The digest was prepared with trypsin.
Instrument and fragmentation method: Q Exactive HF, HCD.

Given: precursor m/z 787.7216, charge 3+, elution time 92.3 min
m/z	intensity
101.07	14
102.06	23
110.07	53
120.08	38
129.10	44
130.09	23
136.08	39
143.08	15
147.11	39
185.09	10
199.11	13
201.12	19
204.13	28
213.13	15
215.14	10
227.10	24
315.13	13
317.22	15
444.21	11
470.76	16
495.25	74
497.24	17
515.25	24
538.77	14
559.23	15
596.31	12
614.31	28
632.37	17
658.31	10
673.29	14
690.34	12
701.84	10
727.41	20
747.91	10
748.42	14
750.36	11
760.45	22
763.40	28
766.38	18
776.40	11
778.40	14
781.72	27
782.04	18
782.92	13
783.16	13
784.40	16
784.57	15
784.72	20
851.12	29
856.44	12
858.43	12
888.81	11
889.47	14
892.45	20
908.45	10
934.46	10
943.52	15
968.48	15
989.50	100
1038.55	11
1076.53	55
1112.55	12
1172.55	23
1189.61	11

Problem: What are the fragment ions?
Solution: y1 +K = 147.11 | y2 +G = 204.13 | y3 +I = 317.22 | y6 +SEV = 632.37 | y7 +M = 763.40 | y8 +E = 892.45 | y9 +P = 989.50 | y9++ = 495.25 | y10 +S = 1076.53 | y10++ = 538.77 | y11 +I = 1189.61 | b2 +AA = 143.08 | b4 +GD = 315.13 | b6 +TV = 515.25 | b7 +V = 614.31 | b8 +I = 727.41 | b9 +E = 856.44 | b12 +NSD = 1172.55 | y1-H2O = 129.10 | y1-NH3 = 130.09 | b6-H2O = 497.24 | b7-H2O = 596.31 | prec-H2O+++ = 781.72 | internal SP = 185.09 | internal PE-CO = 199.11 | internal TV = 201.12 | internal PE = 227.10 | internal IENS = 444.21 | Imm-E = 102.06

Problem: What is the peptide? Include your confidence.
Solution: AAGDTVVIENSDISPEMSEVIGK 99%